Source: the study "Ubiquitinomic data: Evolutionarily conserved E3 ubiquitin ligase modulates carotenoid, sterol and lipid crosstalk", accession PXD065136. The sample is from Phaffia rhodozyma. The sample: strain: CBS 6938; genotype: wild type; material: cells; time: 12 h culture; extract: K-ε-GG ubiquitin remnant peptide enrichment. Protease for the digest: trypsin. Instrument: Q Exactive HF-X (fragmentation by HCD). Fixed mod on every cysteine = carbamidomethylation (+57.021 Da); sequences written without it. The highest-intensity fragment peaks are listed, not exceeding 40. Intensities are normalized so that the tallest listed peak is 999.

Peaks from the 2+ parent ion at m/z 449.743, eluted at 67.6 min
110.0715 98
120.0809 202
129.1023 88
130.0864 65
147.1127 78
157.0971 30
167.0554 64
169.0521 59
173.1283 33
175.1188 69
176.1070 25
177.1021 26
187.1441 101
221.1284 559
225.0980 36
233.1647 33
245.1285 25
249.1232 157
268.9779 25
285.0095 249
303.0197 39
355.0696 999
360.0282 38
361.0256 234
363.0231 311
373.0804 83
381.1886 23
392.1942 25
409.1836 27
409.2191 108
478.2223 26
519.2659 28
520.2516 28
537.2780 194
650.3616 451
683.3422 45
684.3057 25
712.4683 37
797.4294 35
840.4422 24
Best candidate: TFLQSFR
Certainty: firm
Formula: C42H63N11O11; Explained intensity: 39%; Bond coverage: 5 of 6; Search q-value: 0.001
Peak labels:
120.0809	imm F
175.1188	y1
221.1284	a2
249.1232	b2
392.1942	y3-NH3
409.2191	y3
519.2659	y4-H2O
520.2516	y4-NH3
537.2780	y4
650.3616	y5
797.4294	y6